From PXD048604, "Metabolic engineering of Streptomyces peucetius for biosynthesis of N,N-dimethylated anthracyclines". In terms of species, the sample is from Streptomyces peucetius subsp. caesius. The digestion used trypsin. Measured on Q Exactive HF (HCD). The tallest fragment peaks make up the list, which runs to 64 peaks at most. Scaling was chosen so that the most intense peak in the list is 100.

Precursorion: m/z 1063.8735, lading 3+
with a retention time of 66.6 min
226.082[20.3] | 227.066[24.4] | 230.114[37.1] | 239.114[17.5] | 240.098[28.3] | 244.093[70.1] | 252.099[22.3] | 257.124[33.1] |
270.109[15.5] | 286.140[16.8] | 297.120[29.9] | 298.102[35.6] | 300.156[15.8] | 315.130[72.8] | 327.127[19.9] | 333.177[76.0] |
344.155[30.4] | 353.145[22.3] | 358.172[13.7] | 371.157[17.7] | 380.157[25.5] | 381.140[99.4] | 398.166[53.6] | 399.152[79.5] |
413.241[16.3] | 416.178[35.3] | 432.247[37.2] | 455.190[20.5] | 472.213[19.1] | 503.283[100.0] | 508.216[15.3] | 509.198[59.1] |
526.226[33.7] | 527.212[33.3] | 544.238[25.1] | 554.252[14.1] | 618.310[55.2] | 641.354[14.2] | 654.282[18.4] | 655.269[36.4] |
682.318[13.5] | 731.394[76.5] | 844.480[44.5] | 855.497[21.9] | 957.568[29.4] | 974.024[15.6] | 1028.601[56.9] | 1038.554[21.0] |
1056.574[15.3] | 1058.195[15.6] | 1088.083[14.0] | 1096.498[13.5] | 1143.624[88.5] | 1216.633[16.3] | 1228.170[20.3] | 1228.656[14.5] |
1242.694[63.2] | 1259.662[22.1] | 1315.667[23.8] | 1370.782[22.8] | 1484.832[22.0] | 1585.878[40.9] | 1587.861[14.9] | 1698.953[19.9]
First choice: QDATQQSQQVETM(+15.99)ITNKVDALILDAVDAK
P(correct): 0.99
Modifications: oxidation on M13 | Error: +3.6 ppm | Explained intensity: 75% | Bond coverage: 22 of 28 | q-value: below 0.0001
Labelled peaks:
226.082[20.3] [b2-H2O] | 227.066[24.4] [b2-NH3] | 230.114[37.1] [internal-TQ] | 239.114[17.5] [?] | 240.098[28.3] [?] | 244.093[70.1] [b2] | 252.099[22.3] [?] | 257.124[33.1] [internal-QQ] |
270.109[15.5] [?] | 286.140[16.8] [internal-VDA] | 297.120[29.9] [b3-H2O] | 298.102[35.6] [b3-NH3] | 300.156[15.8] [internal-DAL] | 315.130[72.8] [b3] | 327.127[19.9] [?] | 333.177[76.0] [y3] |
344.155[30.4] [internal-QQS] | 353.145[22.3] [?] | 358.172[13.7] [internal-TQQ] | 371.157[17.7] [?] | 380.157[25.5] [?] | 381.140[99.4] [?] | 398.166[53.6] [b4-H2O] | 399.152[79.5] [b4-NH3] |
413.241[16.3] [internal-DALI] | 416.178[35.3] [b4] | 432.247[37.2] [y4] | 455.190[20.5] [?] | 472.213[19.1] [internal-QQSQ] | 503.283[100.0] [y5] | 508.216[15.3] [?] | 509.198[59.1] [?] |
526.226[33.7] [b5-H2O] | 527.212[33.3] [b5-NH3] | 544.238[25.1] [b5] | 554.252[14.1] [?] | 618.310[55.2] [y6] | 641.354[14.2] [?] | 654.282[18.4] [b6-H2O] | 655.269[36.4] [b6-NH3] |
682.318[13.5] [?] | 731.394[76.5] [y7] | 844.480[44.5] [y8] | 855.497[21.9] [?] | 957.568[29.4] [y9] | 974.024[15.6] [y18++] | 1028.601[56.9] [y10] | 1038.554[21.0] [y19++] |
1056.574[15.3] [?] | 1058.195[15.6] [precursor-NH3+++] | 1088.083[14.0] [y20++] | 1096.498[13.5] [b10-H2O] | 1143.624[88.5] [y11] | 1216.633[16.3] [?] | 1228.170[20.3] [?] | 1228.656[14.5] [?] |
1242.694[63.2] [y12] | 1259.662[22.1] [y23++] | 1315.667[23.8] [?] | 1370.782[22.8] [y13] | 1484.832[22.0] [y14] | 1585.878[40.9] [y15] | 1587.861[14.9] [?] | 1698.953[19.9] [y16]